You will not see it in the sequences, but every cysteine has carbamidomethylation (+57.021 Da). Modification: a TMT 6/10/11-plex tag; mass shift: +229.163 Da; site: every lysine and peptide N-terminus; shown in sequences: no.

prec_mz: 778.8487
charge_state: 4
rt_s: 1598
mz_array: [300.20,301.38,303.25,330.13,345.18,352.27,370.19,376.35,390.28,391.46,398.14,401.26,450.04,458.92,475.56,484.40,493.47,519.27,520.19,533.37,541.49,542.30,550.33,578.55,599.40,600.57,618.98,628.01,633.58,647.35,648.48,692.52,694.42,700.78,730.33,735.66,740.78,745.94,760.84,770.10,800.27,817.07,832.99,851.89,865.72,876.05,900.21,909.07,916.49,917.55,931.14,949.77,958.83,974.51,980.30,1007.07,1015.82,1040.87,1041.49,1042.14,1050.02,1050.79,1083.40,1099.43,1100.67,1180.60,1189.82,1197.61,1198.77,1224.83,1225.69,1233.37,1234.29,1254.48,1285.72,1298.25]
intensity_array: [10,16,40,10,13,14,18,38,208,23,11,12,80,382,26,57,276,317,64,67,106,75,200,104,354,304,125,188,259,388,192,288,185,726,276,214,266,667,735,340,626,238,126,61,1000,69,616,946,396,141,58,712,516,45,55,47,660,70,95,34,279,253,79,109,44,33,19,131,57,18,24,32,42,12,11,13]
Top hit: AETEEAAHSVSQEMSVNS[+79.9663]PTAQESQR - 0.99
Modifications: phosphorylation on S18
Chemical formula: C119[13C]4H200N36[15N]O53PS
Theoretical neutral mass: 3111.3655 Da
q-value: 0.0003
From protein: Zinc finger and BTB domain-containing protein 40 (ZBTB40, Q9NUA8)
Residues: 173-198
Observed mass: 3111.366 Da
Peak identities: y2 303.25, y3 390.28, y4 519.27, y5 647.35, y8 916.49, y8^2 458.92, y9 1083.40, y10 1197.61, y10^2 599.40, y12^2 692.52, b9^2 578.55, b10^2 628.01, b12^2 735.66, b13^2 800.27, b14^2 865.72, b15^2 909.07, b16^2 958.83, b17^2 1015.82, y9-H3PO4^2 493.47, y10-NH3 1180.60, y10-H3PO4^2 550.33, y12-H3PO4 1285.72, b18-H3PO4^2 1050.02, y10-H3PO4 or b18^2 1099.43, y3 13C 391.46, y4 13C 520.19, y5 13C 648.48, y8 13C 917.55

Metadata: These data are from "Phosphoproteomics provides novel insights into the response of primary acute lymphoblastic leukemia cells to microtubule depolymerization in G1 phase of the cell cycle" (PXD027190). Sample origin: Homo sapiens. Sample details: strain: ALL-5 primary acute lymphoblastic leukemia cells; material: cells (G1 phase, elutriated); health: acute lymphoblastic leukemia; medium: Iscove's Modified Dulbecco's Medium with supplements; extract: phosphopeptide enriched (TiO2 and Fe-NTA). The sample was digested using trypsin. Instrument used: Orbitrap Fusion Lumos. Fragments were measured at unit resolution, so match them within 0.5 m/z.